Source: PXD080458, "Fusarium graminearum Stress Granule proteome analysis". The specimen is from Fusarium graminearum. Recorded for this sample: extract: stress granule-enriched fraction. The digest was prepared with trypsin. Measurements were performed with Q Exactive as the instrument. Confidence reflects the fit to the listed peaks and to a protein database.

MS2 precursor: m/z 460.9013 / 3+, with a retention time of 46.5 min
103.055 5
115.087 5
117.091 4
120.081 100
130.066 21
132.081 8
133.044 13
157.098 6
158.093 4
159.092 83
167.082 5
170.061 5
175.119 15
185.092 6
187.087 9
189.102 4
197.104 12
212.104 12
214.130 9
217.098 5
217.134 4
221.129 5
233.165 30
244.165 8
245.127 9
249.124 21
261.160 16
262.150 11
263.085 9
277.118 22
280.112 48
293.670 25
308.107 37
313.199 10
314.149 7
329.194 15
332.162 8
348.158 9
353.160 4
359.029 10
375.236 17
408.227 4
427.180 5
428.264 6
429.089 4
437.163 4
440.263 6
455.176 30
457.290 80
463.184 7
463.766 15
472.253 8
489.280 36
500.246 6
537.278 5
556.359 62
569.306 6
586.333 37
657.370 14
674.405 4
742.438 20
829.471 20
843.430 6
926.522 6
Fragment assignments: {"244.17": "y2 +PK", "457.29": "y4 +GR", "556.36": "y5 +V", "742.44": "y6 +W", "829.47": "y7 +S", "926.52": "y8 +P", "463.77": "y8^2+", "308.11": "b2 +C[Carbamidomethyl]F", "455.18": "b3 +F", "440.26": "y4-NH3", "437.16": "b3-H2O", "133.04": "a1", "280.11": "a2", "427.18": "a3", "157.10": "VG internal", "167.08": "PS-H2O internal", "185.09": "PS internal", "214.13": "GR internal", "217.13": "FP-CO internal", "245.13": "FP internal", "313.20": "VGR internal", "314.15": "FPS-H2O internal", "332.16": "FPS internal", "120.08": "imm F", "159.09": "imm W"}
Assignment: C[Carbamidomethyl]FFPSWVGRPK
ID confidence: 98%
Mods: carbamidomethylation on C1; Monoisotopic mass: 1379.6809 Da; Share of listed intensity explained: 57%; Bond coverage: 7 of 10; Species: Gibberella zeae; Measured neutral mass: 1379.682 Da